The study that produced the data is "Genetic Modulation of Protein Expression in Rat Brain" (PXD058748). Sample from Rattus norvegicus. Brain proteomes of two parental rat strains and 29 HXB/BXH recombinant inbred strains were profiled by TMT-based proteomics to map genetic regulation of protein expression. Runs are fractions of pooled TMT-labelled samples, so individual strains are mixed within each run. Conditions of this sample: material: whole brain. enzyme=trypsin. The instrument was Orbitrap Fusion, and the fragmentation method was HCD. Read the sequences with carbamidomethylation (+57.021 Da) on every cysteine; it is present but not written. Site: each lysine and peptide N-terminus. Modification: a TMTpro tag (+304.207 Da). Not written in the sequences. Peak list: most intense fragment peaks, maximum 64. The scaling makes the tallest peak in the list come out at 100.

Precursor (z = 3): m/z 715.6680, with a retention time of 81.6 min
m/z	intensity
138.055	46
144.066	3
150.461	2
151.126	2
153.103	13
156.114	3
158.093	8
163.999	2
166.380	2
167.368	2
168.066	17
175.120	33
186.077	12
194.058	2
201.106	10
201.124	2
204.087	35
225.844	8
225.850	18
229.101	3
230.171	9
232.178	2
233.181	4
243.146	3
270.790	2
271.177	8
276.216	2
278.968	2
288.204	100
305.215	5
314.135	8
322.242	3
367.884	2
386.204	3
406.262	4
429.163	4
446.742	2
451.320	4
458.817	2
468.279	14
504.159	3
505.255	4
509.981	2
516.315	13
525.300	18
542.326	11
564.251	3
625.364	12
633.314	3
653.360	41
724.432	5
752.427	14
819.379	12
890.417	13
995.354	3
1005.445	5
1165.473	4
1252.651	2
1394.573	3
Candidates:
- YGQVPMCDAGEQCAVR [99%]
Theoretical neutral mass: 2143.9774 Da
Matched intensity: 34%
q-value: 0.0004
Protein match: Cocaine- and amphetamine-regulated transcript protein (Cartpt, P49192)
Location: 89-104
What each peak is: y1 +R (175.12), y4 +CAV (505.26), y5 +Q (633.31), y7 +GE (819.38), y8 +A (890.42), y9 +D (1005.45), y10 +C (1165.47), b1 +Y (468.28), b2 +G (525.30), b3 +Q (653.36), b4 +V (752.43), y1-NH3 (158.09), a3 (625.36), a4 (724.43), internal-PMCD (504.16), cleaved tag (305.22)